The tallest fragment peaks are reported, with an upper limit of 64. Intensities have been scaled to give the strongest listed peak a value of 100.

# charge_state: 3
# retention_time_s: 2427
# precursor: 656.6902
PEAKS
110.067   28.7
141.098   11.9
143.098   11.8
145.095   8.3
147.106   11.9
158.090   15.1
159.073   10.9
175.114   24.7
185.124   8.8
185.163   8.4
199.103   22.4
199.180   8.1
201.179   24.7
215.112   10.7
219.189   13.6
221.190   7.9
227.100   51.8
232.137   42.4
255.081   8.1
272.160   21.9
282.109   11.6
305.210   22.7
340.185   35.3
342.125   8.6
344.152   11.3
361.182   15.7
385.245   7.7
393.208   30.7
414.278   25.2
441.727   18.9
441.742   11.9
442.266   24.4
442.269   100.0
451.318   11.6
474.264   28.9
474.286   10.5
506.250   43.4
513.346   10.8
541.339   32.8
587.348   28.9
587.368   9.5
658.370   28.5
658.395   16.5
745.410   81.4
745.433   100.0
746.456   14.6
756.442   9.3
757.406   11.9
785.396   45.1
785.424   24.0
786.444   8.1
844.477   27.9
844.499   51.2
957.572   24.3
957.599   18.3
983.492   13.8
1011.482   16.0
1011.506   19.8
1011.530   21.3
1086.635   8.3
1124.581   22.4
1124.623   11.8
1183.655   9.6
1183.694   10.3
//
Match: [iTRAQ8plex]-HVDEPELVSALLEGR, probability 99%
Monoisotopic mass: 1967.0631 Da
Mass error: -7.3 ppm
Observed mass: 1967.049 Da
Annotated peaks:
ion	m/z
y_2	232.14
y_3	361.18
y_4	474.26
y_5	587.35
y_6	658.40
y_7	745.41
y_8	844.50
y_9	957.57
y_10	1086.64
y_11	1183.66
b_1	442.27
b_2	541.34
b_4	785.40
b_4++	393.21
b_5++	441.74
b_6	1011.51
b_6++	506.25
b_7	1124.58
y_1-NH3	158.09
y_2-NH3	215.11
y_3-NH3	344.15
a_1	414.28
a_2	513.35
a_4	757.41
int(EP)	227.10
int(SAL)	272.16
int(PEL)	340.19
int(SALL)	385.25
intact tag	305.21

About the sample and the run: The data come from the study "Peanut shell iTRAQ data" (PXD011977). Organism of origin: Arachis hypogaea. Protein cleavage by trypsin. The data come from TripleTOF 5600.